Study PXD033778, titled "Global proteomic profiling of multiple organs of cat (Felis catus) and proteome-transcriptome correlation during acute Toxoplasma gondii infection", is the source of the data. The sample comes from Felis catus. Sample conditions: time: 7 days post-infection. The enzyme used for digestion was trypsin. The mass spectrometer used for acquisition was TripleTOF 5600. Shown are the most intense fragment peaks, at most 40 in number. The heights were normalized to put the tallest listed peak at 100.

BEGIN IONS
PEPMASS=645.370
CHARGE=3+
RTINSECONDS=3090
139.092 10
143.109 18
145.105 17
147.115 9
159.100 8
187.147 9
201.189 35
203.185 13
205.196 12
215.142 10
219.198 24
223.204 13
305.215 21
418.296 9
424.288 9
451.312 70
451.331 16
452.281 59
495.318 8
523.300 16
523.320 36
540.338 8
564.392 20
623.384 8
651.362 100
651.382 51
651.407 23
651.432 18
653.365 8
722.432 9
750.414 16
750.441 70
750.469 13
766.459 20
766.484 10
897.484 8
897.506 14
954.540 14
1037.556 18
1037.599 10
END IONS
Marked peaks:
424.288,a1
451.312,y1
452.281,b1
495.318,a2
523.320,b2
564.392,y2
623.384,a3
651.382,b3
651.432,y3
750.441,b4
766.459,y4
897.506,b5
954.540,b6
1037.556,b7-H2O
1037.599,y7
Ranked matches:
1) [iTRAQ8plex]-FAQVFGTLDSLK[iTRAQ8plex] (prob. 99%)
Elemental formula: C76[13C]14H144N20[15N]2O24 | Bond coverage: 10 of 11 | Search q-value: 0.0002 | Precursor neutral mass: 1933.088 Da